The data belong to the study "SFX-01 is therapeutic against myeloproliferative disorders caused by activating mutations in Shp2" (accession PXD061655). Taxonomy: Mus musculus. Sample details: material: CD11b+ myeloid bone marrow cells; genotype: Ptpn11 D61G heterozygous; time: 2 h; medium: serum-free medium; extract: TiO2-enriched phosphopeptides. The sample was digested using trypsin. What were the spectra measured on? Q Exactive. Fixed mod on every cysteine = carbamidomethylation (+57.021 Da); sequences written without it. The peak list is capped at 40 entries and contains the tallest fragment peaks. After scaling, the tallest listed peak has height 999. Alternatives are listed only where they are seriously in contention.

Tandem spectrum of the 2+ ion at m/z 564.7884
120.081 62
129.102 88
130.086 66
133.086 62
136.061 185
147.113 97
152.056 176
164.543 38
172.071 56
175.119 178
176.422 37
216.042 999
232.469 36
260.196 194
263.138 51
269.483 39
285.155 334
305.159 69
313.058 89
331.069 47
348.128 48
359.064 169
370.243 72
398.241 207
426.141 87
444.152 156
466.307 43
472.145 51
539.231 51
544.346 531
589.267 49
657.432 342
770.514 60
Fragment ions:
147.113,y1 +K
260.196,y2 +L
544.346,y5 +GNI
657.432,y6 +I
770.514,y7 +I
359.064,b2 +Y(ph)D
472.145,b3 +I
129.102,y1-18
130.086,y1-17
216.042,a1
331.069,a2
444.152,a3
172.071,int(GN)
285.155,int(IGN)
398.241,int(IIGN)
Suggested sequence: Y(ph)DIIGNILK
Reliability: near certain, 99%
Elemental formula: C49H82N11O17P
Monoisotopic mass: 1127.5628 Da
Mass error: -0.5 ppm
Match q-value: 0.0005
Protein match: Neutrophilic granule protein (Ngp, O08692)
Protein's organism: Mus musculus
Order not fixed by the main ion series: Y1-D2, G5-I7